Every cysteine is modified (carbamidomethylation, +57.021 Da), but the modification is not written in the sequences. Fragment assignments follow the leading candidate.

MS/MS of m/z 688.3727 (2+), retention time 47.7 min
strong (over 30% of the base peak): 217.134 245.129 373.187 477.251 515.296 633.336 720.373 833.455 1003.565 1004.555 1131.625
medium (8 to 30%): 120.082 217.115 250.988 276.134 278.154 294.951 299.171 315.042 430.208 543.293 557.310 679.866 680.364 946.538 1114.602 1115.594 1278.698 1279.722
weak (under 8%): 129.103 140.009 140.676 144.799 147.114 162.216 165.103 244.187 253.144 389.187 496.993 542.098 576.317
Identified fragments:
  120.082 immonium F
  129.103 y1-H2O
  147.114 y1
  217.134 a2
  245.129 b2
  276.134 internal FQ
  278.154 y2
  299.171 internal QGL
  373.187 b3
  389.187 y3-NH3
  430.208 b4
  477.251 y4
  515.296 a5
  543.293 b5
  557.310 y11-H2O++
  576.317 y5
  633.336 y6
  679.866 precursor-NH3++
  680.364 precursor-NH3++ M+1
  720.373 y7
  833.455 y8
  946.538 y9
  1003.565 y10
  1114.602 y11-NH3
  1131.625 y11
  1278.698 y12
Possible peptides:
  PFQGLLSGVAQMK (very high, 99%)
Molecular formula: C62H102N16O17S
Theoretical neutral mass: 1374.7330 Da
Error: -1.5 ppm
Explained intensity: 82%
Cleavages seen: 11 of 12
Protein: EKC/KEOPS complex subunit GON7 (GON7, Q9BXV9)
Location: 29-41
Measured neutral mass: 1374.731 Da

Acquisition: Source species: Homo sapiens. Fragmentation used: HCD.